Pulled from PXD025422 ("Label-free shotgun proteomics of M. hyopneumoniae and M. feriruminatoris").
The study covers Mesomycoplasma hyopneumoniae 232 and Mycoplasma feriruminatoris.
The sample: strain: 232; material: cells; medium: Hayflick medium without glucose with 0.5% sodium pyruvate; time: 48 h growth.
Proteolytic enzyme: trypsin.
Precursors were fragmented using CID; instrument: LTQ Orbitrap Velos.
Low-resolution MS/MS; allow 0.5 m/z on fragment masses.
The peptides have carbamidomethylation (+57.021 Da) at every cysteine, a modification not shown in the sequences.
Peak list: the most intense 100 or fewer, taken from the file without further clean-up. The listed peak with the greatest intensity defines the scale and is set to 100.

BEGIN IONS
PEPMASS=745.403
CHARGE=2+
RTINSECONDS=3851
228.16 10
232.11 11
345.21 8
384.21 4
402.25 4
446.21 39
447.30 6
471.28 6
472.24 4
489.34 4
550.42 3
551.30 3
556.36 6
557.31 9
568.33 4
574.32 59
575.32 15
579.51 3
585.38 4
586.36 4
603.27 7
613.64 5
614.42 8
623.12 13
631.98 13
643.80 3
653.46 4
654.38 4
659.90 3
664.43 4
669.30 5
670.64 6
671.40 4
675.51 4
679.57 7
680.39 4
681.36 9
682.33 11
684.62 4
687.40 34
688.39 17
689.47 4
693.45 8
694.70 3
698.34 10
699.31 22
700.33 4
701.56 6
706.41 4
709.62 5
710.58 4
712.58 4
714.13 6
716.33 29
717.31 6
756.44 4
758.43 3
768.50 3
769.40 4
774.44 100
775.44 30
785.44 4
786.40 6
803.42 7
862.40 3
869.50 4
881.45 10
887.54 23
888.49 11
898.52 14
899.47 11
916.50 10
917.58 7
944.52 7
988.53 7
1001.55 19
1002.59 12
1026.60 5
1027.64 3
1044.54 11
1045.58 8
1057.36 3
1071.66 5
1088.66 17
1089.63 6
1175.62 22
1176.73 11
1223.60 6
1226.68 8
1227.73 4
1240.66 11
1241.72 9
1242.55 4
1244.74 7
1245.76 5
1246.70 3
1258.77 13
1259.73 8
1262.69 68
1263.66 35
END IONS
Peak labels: y2 = 232.11, y3 = 345.21, y4 = 446.21, y5 = 574.32, y6 = 687.40, y7 = 774.44, y8 = 887.54, y9 = 1001.55, y10 = 1088.66, y11 = 1175.62, y12 = 1262.69, y12(2+) = 631.98, b2 = 228.16, b4 = 402.25, b5 = 489.34, b6 = 603.27, b7 = 716.33, b8 = 803.42, b9 = 916.50, b10 = 1044.54, b12 = 1258.77, y5-H2O = 556.36, y5-NH3 = 557.31, y7-H2O = 756.44, y8-H2O = 869.50, y10-NH3 = 1071.66, y12-H2O = 1244.74, b4-H2O = 384.21, b5-H2O = 471.28, b6-NH3 = 586.36, b7-H2O = 698.34, b7-NH3 = 699.31, b8-H2O = 785.44, b8-NH3 = 786.40, b9-H2O = 898.52, b10-H2O = 1026.60, b12-H2O = 1240.66, y4 13C = 447.30, y6 13C = 688.39, b7-NH3 13C = 700.33, b7 13C = 717.31, y7 13C = 775.44, y8 13C = 888.49, b9 13C = 917.58, y9 13C = 1002.59, b10 13C = 1045.58, y10 13C = 1089.63, y11 13C = 1176.73, b12-H2O 13C = 1241.72, y12-H2O 13C = 1245.76, b12 13C = 1259.73, y12 13C = 1263.66
Best match: NISSSNLSIQTIGR [confident]
Molecular formula: C61H108N20O23 | Calculated mass: 1488.7896 Da | Matched intensity: 76% | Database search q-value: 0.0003 | Protein: Helicase/UvrB N-terminal domain-containing protein (mhp331, Q600X2) | Protein positions: 384-397 | Protein's organism: Mesomycoplasma hyopneumoniae | Order taken from the database: N1-I2, G13-R14